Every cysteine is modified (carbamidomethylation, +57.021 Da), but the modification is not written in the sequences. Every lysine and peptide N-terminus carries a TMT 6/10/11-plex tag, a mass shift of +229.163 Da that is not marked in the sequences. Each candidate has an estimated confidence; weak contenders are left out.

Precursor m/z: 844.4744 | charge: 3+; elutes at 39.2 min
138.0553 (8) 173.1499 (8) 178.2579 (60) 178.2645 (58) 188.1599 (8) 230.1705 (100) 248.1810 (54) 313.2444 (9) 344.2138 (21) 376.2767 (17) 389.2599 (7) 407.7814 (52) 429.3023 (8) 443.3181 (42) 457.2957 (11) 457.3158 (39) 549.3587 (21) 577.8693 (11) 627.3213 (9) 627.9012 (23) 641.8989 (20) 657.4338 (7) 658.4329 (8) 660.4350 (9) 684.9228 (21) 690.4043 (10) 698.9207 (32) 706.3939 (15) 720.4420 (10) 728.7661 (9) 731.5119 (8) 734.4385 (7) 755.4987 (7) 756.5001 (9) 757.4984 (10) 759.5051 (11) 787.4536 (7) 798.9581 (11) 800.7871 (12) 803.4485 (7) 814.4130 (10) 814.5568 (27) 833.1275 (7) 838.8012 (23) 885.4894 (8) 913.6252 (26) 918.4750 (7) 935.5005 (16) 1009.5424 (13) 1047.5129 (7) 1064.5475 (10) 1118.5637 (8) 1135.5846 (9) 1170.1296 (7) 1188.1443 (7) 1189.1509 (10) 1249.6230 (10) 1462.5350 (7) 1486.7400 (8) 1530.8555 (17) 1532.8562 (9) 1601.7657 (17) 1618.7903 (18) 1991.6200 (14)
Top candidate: NLKVPSGQNAETQKTDN
Posterior probability: 99%
PTMs: only the fixed ones | Molecular formula: C99[13C]12H186N27[15N]3O36 | Calculated monoisotopic mass: 2530.3960 Da | Intensity explained: 49% | Bonds covered: 11 of 16 | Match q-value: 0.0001 | Neutral mass: 2530.401 Da | Order not fixed by the main ion series: P5-S6, T12-Q13, K14-N17
Fragment matches: 230.1705 = tag ion, 344.2138 = b1, 407.7814 = b3(2+), 429.3023 = a2, 457.2957 = b2, 457.3158 = b4(2+), 549.3587 = b6(2+), 577.8693 = b7(2+), 641.8989 = b8(2+), 690.4043 = b9-NH3(2+), 698.9207 = b9(2+), 706.3939 = y4, 734.4385 = b10(2+), 798.9581 = b11(2+), 814.5568 = b3, 838.8012 = prec-NH3(3+), 913.6252 = b4, 918.4750 = y6-NH3, 935.5005 = y6, 1047.5129 = y7-NH3, 1064.5475 = y7, 1118.5637 = y8-NH3, 1135.5846 = y8, 1249.6230 = y9, 1601.7657 = y13-NH3, 1618.7903 = y13

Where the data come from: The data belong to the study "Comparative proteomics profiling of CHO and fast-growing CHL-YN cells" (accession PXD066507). Sample from Cricetulus griseus. Conditions of this sample: tmt channels: CHO-K1-IgG cells, CHL-YN-IgG cells, lung tissue (triplicates); fraction: 24. Cleaved with trypsin. Acquired on Orbitrap Fusion Lumos with HCD.